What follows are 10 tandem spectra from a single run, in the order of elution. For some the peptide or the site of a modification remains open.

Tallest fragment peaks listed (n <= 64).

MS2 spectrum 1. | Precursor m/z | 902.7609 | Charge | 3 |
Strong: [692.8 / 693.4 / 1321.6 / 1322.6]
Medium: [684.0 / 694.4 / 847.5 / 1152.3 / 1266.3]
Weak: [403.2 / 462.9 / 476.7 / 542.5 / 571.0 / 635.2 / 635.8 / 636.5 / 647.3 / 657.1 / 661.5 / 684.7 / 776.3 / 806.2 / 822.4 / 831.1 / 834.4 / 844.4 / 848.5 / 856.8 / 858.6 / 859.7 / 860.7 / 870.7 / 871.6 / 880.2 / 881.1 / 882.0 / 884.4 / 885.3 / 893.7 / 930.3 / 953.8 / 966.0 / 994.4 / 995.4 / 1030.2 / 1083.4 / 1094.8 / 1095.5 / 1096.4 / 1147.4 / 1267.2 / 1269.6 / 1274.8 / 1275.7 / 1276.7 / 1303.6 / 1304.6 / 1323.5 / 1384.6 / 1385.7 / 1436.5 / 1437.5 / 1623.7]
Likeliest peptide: (tmt)-RHLANMMGEDPETFAEEDIDR as its M+1 isotope, fairly confident
Neutral mass: 2705.261 Da (M+1 peak) | Order taken from the database: R1-L3, A4-M6, M7-E9, P11-E12, F14-A15, E17-D18, I19-D20
Peaks accounted for: 403.2 -> y3; 476.7 -> b6 2+; 636.5 -> b3; 647.3 -> y5; 661.5 -> y11 2+; 684.0 -> b10-H2O 2+; 692.8 -> b10 2+; 776.3 -> y6; 847.5 -> y7 or b13-H2O 2+; 994.4 -> y8; 995.4 -> y8 13C; 1095.5 -> y9; 1096.4 -> y9 13C; 1152.3 -> b18 2+; 1266.3 -> b20 2+; 1269.6 -> b9; 1321.6 -> y11; 1322.6 -> y11 13C; 1384.6 -> b10; 1385.7 -> b10 13C

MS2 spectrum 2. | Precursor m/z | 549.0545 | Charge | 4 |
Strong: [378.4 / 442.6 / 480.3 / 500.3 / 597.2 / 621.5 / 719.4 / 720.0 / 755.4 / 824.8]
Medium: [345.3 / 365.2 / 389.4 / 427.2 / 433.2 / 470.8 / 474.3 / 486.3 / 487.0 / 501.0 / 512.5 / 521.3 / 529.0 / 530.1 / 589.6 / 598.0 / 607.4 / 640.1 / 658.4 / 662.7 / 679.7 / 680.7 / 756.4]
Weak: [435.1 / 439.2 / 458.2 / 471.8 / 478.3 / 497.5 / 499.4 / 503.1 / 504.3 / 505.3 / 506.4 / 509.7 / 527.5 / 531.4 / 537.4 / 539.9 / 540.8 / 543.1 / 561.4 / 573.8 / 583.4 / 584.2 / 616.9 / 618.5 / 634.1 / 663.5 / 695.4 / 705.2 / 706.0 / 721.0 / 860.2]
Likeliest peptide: (tmt)-LGPHIDHPC(nem)LPLAEAVR as its M+1 isotope, confident
Neutral mass: 2192.189 Da (M+1 peak) | Order taken from the database: L1-P3, H4-H7, P8-C9, A15-R17
Peaks accounted for: 345.3 -> y3; 378.4 -> y7 2+; 435.1 -> y8 2+; 442.6 -> b9 3+; 474.3 -> y4; 480.3 -> b10 3+; 497.5 -> b3; 500.3 -> b7 2+; 597.2 -> y10 2+; 658.4 -> y6; 719.4 -> b10 2+; 755.4 -> y7; 756.4 -> y7 13C; 824.8 -> b12 2+; 860.2 -> b13 2+

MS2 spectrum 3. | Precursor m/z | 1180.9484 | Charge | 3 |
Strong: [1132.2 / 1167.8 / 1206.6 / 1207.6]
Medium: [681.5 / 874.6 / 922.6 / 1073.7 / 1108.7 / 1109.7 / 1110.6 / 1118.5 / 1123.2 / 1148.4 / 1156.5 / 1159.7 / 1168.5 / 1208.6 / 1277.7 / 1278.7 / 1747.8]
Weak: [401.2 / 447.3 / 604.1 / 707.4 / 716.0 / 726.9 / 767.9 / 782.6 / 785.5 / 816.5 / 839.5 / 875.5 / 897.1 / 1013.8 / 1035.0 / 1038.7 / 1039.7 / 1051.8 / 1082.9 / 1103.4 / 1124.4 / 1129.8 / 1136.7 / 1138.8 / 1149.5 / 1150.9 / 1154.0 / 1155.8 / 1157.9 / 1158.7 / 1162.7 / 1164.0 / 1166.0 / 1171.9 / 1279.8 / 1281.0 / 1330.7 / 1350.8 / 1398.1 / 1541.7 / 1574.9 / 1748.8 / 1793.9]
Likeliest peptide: (tmt)-QEEK(tmt)EEVTMNAPMTSVAPPPSVLSQEPR as its M+1 isotope, fairly confident
Neutral mass: 3539.823 Da (M+1 peak) | Order taken from the database: Q1-V7, T8-A11, P12-V16, P19-Q25, E26-R28
Peaks accounted for: 401.2 -> y3; 874.6 -> b11 2+; 897.1 -> y17 2+; 1073.7 -> b15-H2O 2+; 1109.7 -> y10; 1110.6 -> y10 13C; 1123.2 -> b16-H2O 2+; 1132.2 -> b16 2+; 1158.7 -> b17-H2O 2+; 1167.8 -> b17 2+; 1206.6 -> y11; 1207.6 -> y11 13C; 1277.7 -> y12; 1278.7 -> y12 13C; 1330.7 -> b7; 1747.8 -> b11; 1748.8 -> b11 13C

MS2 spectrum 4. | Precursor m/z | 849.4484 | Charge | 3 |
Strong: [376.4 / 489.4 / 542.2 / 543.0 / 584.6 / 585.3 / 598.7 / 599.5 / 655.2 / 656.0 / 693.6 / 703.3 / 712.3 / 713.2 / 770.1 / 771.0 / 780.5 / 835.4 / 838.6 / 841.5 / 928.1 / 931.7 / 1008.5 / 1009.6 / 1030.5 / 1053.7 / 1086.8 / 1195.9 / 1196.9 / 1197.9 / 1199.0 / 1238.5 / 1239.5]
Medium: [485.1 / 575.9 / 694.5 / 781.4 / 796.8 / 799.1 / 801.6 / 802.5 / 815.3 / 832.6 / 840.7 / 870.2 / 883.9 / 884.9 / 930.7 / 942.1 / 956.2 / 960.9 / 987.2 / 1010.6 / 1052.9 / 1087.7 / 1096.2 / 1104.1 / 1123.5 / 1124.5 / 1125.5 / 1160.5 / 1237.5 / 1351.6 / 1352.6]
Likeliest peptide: (tmt)-GAMITHQ(deam)NIINDC(nem)SGFIK(tmt), tentative or (tmt)-GAMITHQN(deam)IINDC(nem)SGFIK(tmt), doubtful or (tmt)-GAMITHQNIIN(deam)DC(nem)SGFIK(tmt), doubtful
Too few site-determining ions to place the modification firmly.
Neutral mass: 2545.323 Da
Peaks accounted for (first sequence): 376.4 -> y1; 489.4 -> y2 or b3; 693.6 -> y4; 694.5 -> y4 13C; 712.3 -> b11 2+; 770.1 -> b12 2+; 780.5 -> y5; 781.4 -> y5 13C; 840.7 -> b6; 883.9 -> b13 2+; 956.2 -> b15 2+; 1008.5 -> y6; 1123.5 -> y7; 1237.5 -> y8

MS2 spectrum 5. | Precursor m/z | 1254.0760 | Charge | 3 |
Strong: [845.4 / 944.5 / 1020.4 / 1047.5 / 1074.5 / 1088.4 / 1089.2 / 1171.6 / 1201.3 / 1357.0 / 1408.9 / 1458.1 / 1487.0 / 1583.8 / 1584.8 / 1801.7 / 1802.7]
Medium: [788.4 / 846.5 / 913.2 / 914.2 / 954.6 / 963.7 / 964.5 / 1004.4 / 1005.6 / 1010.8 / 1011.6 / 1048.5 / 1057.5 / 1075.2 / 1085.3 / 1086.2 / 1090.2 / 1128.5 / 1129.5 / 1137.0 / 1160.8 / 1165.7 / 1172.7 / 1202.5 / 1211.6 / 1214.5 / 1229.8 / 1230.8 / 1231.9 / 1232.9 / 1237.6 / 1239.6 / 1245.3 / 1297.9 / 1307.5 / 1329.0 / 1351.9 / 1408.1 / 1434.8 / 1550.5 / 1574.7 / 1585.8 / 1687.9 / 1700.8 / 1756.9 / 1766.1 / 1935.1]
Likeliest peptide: (tmt)-RPEK(tmt)PVLQGLTFTLHPGTVTALVGPNGSGK(tmt) as its M+1 isotope, confident
Neutral mass: 3759.206 Da (M+1 peak) | Order taken from the database: P2-E3, K4-V6, L7-F12, G17-T18, P25-K30
Peaks accounted for: 788.4 -> y6; 845.4 -> y7; 846.5 -> y7 13C; 913.2 -> b12 2+; 944.5 -> y8; 963.7 -> b13 2+; 1020.4 -> b14 2+; 1057.5 -> y9; 1088.4 -> b15 2+; 1128.5 -> y10; 1129.5 -> y10 13C; 1165.7 -> b6 or b17 2+; 1211.6 -> y11-H2O; 1229.8 -> y11; 1230.8 -> y11 13C; 1297.9 -> y24 2+; 1329.0 -> y12; 1351.9 -> b21 2+; 1458.1 -> b23 2+; 1487.0 -> y14; 1574.7 -> y27 2+; 1583.8 -> y15; 1584.8 -> y15 13C; 1687.9 -> y29 2+; 1935.1 -> y18

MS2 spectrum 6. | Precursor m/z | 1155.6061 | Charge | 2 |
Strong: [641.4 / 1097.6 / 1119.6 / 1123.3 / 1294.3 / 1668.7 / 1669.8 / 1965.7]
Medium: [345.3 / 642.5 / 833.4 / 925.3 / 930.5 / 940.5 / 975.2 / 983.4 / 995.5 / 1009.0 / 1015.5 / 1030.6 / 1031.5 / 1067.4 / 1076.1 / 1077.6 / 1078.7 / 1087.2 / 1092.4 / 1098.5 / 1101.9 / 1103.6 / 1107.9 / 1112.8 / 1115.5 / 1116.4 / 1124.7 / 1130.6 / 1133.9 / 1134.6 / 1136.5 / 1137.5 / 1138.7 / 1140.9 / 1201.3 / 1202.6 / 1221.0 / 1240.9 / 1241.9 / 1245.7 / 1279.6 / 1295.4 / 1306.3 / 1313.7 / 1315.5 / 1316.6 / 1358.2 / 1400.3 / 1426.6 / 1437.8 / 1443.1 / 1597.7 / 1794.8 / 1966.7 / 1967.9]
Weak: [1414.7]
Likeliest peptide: no peptide assigned
Neutral mass: 2309.198 Da

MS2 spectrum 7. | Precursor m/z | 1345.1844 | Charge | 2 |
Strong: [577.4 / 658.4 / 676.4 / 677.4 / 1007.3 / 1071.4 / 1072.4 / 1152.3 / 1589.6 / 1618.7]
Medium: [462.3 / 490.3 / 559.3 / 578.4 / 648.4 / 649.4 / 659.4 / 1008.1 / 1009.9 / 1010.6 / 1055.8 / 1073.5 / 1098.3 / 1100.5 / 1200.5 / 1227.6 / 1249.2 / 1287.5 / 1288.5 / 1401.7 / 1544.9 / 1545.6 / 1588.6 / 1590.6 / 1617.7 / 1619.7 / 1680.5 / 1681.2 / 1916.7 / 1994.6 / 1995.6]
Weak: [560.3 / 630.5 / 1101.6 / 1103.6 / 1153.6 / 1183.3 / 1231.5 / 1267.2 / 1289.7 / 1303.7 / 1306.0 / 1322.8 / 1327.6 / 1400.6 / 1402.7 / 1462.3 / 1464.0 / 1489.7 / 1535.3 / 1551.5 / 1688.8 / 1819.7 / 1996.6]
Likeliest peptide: (tmt)-IFSVPPTEGMLSEPSFYDTVSR as its M+1 isotope, fairly confident
Neutral mass: 2688.354 Da (M+1 peak) | Order taken from the database: I1-F2, S3-V4, P5-E8, G9-M10, P14-R22
Peaks accounted for: 462.3 -> y4 or a2; 490.3 -> b2; 559.3 -> b3-H2O or y5-H2O; 577.4 -> b3 or y5; 648.4 -> a4; 658.4 -> b4-H2O; 659.4 -> b4-H2O 13C; 676.4 -> b4; 677.4 -> b4 13C; 1007.3 -> y18 2+; 1071.4 -> y9; 1072.4 -> y9 13C; 1100.5 -> b8; 1101.6 -> b8 13C; 1183.3 -> y10-NH3; 1200.5 -> y10; 1287.5 -> y11; 1288.5 -> b10; 1289.7 -> b10 13C; 1400.6 -> y12; 1401.7 -> b11; 1402.7 -> b11 13C; 1588.6 -> y14; 1617.7 -> b13; 1618.7 -> b13 13C

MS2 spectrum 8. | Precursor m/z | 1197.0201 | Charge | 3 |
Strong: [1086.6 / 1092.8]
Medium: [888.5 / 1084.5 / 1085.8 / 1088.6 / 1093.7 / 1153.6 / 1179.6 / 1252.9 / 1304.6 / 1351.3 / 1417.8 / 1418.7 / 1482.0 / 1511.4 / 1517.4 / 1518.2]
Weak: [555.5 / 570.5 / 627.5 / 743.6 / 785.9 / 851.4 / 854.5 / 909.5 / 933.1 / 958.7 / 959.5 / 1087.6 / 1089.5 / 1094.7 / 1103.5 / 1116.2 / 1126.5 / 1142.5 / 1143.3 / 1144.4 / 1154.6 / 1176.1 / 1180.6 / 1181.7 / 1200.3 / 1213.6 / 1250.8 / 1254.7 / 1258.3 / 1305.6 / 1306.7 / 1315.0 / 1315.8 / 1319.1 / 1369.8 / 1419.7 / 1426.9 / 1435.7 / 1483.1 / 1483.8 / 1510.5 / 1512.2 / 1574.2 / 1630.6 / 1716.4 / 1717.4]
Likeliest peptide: (tmt)-VLIFQEESEIPASVFVK(tmt)EPVPSAAEGK(tmt) as its M+1 isotope, confident
Neutral mass: 3588.038 Da (M+1 peak) | Order taken from the database: F4-E6, S8-E9, P11-S13, F15-V16, P19-V20, P21-K27
Peaks accounted for: 555.5 -> b3; 785.9 -> y11 2+; 888.5 -> y7; 909.5 -> y13 2+; 958.7 -> y14 2+; 959.5 -> b6; 1084.5 -> y9; 1086.6 -> y17 2+; 1088.6 -> b7; 1089.5 -> b7 13C; 1142.5 -> y18 2+; 1179.6 -> b17-NH3 2+ or b17-H2O 2+; 1213.6 -> y10; 1250.8 -> y20 2+; 1252.9 -> b18 2+; 1304.6 -> b9; 1305.6 -> b9 13C; 1351.3 -> b20 2+; 1417.8 -> b10; 1418.7 -> b10 13C; 1517.4 -> y24 2+; 1630.6 -> y26 2+

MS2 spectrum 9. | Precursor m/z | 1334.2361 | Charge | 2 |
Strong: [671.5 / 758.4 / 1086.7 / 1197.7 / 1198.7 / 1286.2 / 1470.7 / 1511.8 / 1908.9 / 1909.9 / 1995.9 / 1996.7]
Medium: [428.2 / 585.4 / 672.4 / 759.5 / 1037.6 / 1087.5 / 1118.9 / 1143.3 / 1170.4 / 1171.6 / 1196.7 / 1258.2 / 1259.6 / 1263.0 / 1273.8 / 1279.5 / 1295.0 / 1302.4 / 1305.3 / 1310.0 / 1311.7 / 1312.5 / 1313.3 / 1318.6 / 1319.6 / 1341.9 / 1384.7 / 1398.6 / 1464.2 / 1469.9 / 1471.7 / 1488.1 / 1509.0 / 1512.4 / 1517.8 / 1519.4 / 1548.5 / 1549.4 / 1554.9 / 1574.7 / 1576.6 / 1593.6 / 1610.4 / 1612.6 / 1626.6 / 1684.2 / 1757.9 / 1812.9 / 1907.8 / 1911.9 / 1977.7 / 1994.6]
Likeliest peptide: (tmt)-VVQDSPPMSLADVLQTGLPEALR as its M+2 isotope, leaning
Neutral mass: 2666.458 Da (M+2 peak)
Peaks accounted for: 428.2 -> b2; 585.4 -> y5; 671.5 -> b4; 672.4 -> b4 13C; 758.4 -> b5; 1170.4 -> b9; 1196.7 -> y11; 1311.7 -> y12; 1469.9 -> b12; 1907.8 -> y18

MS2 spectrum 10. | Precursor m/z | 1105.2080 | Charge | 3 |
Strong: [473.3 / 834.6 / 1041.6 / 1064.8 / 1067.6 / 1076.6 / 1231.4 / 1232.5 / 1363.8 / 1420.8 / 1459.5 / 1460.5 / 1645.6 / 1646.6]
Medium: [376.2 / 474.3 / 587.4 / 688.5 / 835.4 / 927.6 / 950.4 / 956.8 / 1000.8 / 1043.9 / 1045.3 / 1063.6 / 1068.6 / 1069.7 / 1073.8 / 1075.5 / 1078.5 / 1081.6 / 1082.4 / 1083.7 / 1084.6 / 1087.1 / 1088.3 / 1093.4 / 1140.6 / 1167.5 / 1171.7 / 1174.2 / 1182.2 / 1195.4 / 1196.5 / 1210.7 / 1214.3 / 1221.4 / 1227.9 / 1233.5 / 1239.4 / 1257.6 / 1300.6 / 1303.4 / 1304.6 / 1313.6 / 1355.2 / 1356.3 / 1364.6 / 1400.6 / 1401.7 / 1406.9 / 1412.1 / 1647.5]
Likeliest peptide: (tmt)-NPEGGDFEGVC(nem)WPGLSSYLDFTNPK(tmt) as its M+1 isotope, confident
Neutral mass: 3312.602 Da (M+1 peak) | Order taken from the database: N1-D6, F7-E8, G9-V10, P13-L15
Peaks accounted for: 376.2 -> y1; 473.3 -> y2; 474.3 -> y2 13C; 587.4 -> y3; 688.5 -> y4; 834.6 -> y13 2+; 927.6 -> y14 2+; 950.4 -> y6; 956.8 -> b15 2+; 1000.8 -> b16 2+; 1041.6 -> y15 2+; 1043.9 -> b17 2+; 1063.6 -> y7; 1075.5 -> b8; 1182.2 -> b19 2+; 1231.4 -> b10; 1232.5 -> b10 13C; 1239.4 -> b20 2+; 1257.6 -> y19 2+; 1313.6 -> y9; 1363.8 -> b22 2+; 1400.6 -> y10; 1401.7 -> y10 13C; 1420.8 -> b23 2+; 1459.5 -> b11; 1460.5 -> b11 13C; 1645.6 -> b12; 1646.6 -> b12 13C

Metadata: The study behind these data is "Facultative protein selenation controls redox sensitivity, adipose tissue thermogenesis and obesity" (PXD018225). Species sampled: Mus musculus. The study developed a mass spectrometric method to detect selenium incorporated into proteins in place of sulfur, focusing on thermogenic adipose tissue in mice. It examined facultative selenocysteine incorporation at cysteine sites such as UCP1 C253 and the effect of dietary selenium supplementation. The protease used was trypsin. The peptide ions were fragmented by CID; the mass spectrometer was LTQ Orbitrap Velos. Fragment masses are of low resolution, good to about 0.5 m/z.